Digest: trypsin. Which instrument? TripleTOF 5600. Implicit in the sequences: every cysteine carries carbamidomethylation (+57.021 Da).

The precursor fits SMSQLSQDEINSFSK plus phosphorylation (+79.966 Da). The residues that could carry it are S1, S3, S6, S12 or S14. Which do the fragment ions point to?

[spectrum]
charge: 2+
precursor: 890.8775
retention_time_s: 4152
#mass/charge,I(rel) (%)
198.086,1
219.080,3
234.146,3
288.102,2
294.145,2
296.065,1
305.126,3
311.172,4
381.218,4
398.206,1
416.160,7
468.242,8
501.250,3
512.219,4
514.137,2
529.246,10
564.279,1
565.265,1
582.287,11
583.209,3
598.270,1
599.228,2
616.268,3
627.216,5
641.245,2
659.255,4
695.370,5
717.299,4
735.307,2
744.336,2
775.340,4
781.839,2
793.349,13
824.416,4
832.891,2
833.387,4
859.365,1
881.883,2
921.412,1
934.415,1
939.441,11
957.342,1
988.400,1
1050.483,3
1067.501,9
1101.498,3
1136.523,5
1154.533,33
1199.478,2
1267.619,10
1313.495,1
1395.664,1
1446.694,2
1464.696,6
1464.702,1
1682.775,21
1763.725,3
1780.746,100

A fit to b2 at 219.080 and y13^2+ at 781.839 is obtained with S3 and not with S1. Placement on S3 fits b5 at 627.216, y10 at 1154.533 and y11 at 1267.619; placement on S6 does not. Checked against y5 at 582.287, y8 at 939.441 and y10 at 1154.533: S3 fits, no fit for S12. S3 is the modified position, so the peptide reads SMS(ph)QLSQDEINSFSK.

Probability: 99%
Explained peaks: p at 1780.746, y10 at 1154.533, y5 at 582.287, y8 at 939.441, y11 at 1267.619, b5-H3PO4 at 529.246, y9 at 1067.501, y4 at 468.242, b4-H3PO4 at 416.160, y13-H3PO4 at 1464.696, y10-H2O at 1136.523, y6 at 695.370, b5 at 627.216, y7 at 824.416, y3 at 381.218, y2 at 234.146, y9-NH3 at 1050.483, b6-H3PO4 at 616.268, b10-H3PO4 at 1101.498, b2 at 219.080, a5 at 599.228, b4 at 514.137, b3-H3PO4 at 288.102, p-H2O^2+ at 881.883, b10 at 1199.478, y13^2+ at 781.839, b7-H3PO4 at 744.336, y5-NH3 at 565.265, b8 at 957.342, y12 at 1395.664, b9-H3PO4 at 988.400, b11 at 1313.495, internal S(ph)Q at 296.065, y5-H2O at 564.279, b8-H3PO4 at 859.365